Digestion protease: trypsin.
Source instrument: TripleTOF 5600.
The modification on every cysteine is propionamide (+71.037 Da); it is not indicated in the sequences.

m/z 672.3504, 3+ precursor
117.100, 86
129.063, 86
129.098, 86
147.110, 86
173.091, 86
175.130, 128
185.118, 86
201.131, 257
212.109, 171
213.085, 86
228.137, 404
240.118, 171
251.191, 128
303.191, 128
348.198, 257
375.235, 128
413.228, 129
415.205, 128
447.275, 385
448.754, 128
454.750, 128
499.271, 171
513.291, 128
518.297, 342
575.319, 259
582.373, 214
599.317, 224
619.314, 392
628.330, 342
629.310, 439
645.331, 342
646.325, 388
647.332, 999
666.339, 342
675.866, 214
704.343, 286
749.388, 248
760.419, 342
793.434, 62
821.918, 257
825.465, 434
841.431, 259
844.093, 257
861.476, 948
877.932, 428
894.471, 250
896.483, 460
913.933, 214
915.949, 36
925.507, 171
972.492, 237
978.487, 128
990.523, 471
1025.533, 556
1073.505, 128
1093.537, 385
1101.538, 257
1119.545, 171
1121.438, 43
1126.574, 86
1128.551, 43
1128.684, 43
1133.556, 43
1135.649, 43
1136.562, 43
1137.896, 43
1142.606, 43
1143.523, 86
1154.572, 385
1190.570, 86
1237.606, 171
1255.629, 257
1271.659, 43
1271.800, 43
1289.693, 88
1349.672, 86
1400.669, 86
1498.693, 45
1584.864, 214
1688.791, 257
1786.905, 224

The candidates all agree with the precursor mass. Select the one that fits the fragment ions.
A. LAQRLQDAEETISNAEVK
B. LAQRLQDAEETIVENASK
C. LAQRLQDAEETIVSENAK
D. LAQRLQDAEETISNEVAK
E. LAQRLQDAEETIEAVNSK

(E)

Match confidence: confident, 99%
Interpreted peaks: y1 = 147.110, b7(2+) = 413.228, b8(2+) = 448.754, y5 = 518.297, b5 = 582.373, b11-H2O(2+) = 619.314, y6 = 647.332, precursor-H2O(3+) = 666.339, b12-H2O(2+) = 675.866, b13(2+) = 749.388, y7 = 760.419, b7 = 825.465, y8 = 861.476, b8 = 896.483, y16(2+) = 915.949, y9-H2O = 972.492, y9 = 990.523, b9 = 1025.533, y10-H2O = 1101.538, y10 = 1119.545, a10 = 1126.574, b10-H2O = 1136.562, b10 = 1154.572, y11 = 1190.570, b11-H2O = 1237.606, b11 = 1255.629